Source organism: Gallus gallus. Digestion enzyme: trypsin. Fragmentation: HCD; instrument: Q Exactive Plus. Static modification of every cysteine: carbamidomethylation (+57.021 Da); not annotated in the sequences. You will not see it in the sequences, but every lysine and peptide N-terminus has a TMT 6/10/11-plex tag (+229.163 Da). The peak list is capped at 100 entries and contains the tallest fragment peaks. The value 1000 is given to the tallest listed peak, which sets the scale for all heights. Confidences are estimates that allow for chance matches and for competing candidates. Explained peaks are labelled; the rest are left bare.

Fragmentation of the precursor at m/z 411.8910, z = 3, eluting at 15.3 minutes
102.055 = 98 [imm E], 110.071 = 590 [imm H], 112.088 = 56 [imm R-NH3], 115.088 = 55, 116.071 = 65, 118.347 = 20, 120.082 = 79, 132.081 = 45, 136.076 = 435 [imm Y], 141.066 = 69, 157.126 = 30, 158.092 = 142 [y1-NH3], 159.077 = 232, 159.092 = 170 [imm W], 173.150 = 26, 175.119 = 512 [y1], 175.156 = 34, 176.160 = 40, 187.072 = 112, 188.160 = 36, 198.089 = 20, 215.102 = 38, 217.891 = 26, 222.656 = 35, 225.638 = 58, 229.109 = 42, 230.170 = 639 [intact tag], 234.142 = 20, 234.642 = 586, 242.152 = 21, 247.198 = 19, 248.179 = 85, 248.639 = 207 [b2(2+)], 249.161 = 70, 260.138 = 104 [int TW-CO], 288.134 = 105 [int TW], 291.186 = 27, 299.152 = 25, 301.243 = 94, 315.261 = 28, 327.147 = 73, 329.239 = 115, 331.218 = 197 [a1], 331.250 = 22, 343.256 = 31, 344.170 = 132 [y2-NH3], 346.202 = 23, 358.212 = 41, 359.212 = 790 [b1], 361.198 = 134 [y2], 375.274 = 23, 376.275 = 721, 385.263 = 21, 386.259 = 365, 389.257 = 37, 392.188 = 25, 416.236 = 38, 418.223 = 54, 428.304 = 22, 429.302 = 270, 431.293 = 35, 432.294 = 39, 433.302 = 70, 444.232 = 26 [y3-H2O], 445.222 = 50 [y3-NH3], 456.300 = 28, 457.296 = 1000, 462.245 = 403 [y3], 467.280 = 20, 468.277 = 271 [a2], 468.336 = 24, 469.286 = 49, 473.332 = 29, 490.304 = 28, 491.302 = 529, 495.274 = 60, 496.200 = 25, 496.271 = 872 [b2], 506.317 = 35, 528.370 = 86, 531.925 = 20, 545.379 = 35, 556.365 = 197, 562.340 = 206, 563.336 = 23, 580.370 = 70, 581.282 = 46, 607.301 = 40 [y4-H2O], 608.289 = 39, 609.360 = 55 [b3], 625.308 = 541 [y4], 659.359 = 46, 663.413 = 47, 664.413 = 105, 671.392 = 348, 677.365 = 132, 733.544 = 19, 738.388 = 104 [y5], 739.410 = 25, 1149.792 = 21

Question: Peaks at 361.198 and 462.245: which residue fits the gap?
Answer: Peak-to-peak difference 101.047; matches threonine (T), residue mass 101.048.

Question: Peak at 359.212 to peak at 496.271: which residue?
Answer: The difference is 137.059, which corresponds to histidine (H), residue mass 137.059.

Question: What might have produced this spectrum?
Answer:
* EHLYTWR (99%)
Apparently also in the isolation window: VGAVDADK, charge 3, m/z 411.58; its peaks: y1 376.275, b2 386.259, b3 457.296, y2 491.302, b4 556.365, y3 562.340, b5 671.392, y4 677.365